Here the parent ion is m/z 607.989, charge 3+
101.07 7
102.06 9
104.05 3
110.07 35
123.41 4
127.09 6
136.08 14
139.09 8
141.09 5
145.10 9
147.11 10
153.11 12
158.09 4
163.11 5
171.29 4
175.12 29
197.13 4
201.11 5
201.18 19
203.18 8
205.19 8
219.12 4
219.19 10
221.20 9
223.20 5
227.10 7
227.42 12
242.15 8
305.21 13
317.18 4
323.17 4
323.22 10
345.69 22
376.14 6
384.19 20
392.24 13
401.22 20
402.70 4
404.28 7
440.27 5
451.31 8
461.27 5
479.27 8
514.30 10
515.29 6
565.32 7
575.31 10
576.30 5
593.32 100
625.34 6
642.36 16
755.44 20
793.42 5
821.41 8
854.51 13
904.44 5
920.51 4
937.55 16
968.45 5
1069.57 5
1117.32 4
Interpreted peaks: 175.12 (y1 +R), 401.22 (y3 +PE), 514.30 (y4 +L), 642.36 (y5 +Q), 755.44 (y6 +L), 854.51 (y7 +V), 392.24 (b1 +[iTRAQ8plex]-S), 479.27 (b2 +S), 593.32 (b3 +N), 821.41 (b5 +PM), 968.45 (b6 +M[Oxidation]), 158.09 (y1-NH3), 384.19 (y3-NH3), 625.34 (y5-NH3), 937.55 (y8-CH4SO), 461.27 (b2-H2O), 575.31 (b3-H2O), 576.30 (b3-NH3), 565.32 (a3), 793.42 (a5), 227.10 (int. PE), 242.15 (int. LQ), 376.14 (int. PMM[Oxidation]), 101.07 (imm Q), 102.06 (imm E), 104.05 (imm M)
Putative peptide: [iTRAQ8plex]-SSNPMM[Oxidation]VLQLPER
Assignment confidence: 0.95
Mods: an iTRAQ 8-plex tag on the N-terminus and oxidation on M6
Elemental formula: C70[13C]7H132N21[15N]O24S2
Calculated mass: 1820.9431 Da
Cleavages seen: 10 of 12
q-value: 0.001
Protein's organism: Capra hircus
Measured neutral mass: 1820.945 Da
Residues whose order the peaks leave open: P4-M5, P11-E12

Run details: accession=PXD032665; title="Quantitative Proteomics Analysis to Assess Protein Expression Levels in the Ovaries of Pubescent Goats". The sample derives from Capra hircus. Recorded for this sample: strain: Anhui white goat; material: ovary; itraq mix: prepubertal and pubertal ovaries. The digestion used trypsin. MS used: Q Exactive HF.